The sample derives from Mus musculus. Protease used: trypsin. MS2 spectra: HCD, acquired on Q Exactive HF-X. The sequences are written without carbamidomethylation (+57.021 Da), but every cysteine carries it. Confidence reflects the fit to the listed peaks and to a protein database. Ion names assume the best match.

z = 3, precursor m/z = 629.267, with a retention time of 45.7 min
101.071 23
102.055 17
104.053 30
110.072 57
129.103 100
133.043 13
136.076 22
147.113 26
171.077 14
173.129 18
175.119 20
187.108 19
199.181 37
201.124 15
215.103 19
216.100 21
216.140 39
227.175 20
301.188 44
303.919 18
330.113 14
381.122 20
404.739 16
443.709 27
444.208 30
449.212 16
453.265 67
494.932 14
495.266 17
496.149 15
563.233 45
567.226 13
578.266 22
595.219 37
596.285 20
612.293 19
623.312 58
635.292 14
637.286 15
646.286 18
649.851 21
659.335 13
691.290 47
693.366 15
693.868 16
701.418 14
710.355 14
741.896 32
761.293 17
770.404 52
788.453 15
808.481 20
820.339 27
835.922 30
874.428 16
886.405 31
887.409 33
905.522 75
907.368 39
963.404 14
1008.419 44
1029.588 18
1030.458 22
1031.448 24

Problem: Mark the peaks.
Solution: imm Q = 101.071, imm E = 102.055, imm C(cam) = 133.043, imm Y = 136.076, y1 = 175.119, a2 = 187.108, b2 = 215.103, internal CGY = 381.122, internal DCGY = 496.149, y4 = 563.233, a5 = 567.226, b5 = 595.219, y11-H2O 2+ = 637.286, y11 2+ = 646.286, y5 = 691.290, b7-H2O = 761.293, y6 = 820.339, y7 = 907.368, y8 = 1008.419

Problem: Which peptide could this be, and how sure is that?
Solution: VDCGYPSVTSEQCNNR
Certainty: 0.99

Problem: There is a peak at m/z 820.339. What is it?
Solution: The ion y6 accounts for m/z 820.339: the last 6 residues (EQCNNR), charge 1+.

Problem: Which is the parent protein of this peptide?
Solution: Trefoil factor 3 (Tff3, Q62395), residues 41 to 56.

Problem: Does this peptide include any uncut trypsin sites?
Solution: None.

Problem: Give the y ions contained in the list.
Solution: y1, y4, y5, y6, y7, y8 and y11.